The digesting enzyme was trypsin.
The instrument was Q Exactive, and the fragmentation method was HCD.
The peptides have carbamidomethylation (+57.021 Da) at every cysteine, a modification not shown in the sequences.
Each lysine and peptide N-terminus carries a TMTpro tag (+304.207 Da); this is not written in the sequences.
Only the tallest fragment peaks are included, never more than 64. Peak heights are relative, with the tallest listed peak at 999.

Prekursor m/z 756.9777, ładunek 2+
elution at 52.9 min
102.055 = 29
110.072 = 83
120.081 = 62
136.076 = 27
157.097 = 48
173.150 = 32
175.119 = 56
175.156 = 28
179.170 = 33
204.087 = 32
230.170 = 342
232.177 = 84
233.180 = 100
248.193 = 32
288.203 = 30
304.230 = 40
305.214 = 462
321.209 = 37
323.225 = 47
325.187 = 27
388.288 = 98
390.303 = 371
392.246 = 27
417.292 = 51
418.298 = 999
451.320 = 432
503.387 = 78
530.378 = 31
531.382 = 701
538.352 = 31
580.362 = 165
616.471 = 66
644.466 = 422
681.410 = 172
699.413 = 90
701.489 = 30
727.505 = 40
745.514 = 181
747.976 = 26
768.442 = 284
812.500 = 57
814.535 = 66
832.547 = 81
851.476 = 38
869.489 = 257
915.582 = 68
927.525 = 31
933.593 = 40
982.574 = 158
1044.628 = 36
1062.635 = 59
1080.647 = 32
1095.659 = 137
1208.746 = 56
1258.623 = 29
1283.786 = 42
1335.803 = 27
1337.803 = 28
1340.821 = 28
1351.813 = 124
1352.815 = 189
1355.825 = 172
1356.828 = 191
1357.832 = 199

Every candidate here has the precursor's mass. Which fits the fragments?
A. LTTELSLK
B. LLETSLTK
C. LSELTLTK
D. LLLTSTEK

D, LLLTSTEK.

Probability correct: 99%
Matched peaks: 102.055 imm. E; 305.214 cleaved tag; 390.303 a1; 418.298 b1; 451.320 y1; 503.387 a2; 531.382 b2; 580.362 y2; 616.471 a3; 644.466 b3; 681.410 y3; 727.505 b4-H2O; 745.514 b4; 747.976 prec-H2O^2; 768.442 y4; 814.535 b5-H2O; 832.547 b5; 851.476 y5-H2O; 869.489 y5; 915.582 b6-H2O; 933.593 b6; 982.574 y6; 1044.628 b7-H2O; 1062.635 b7; 1095.659 y7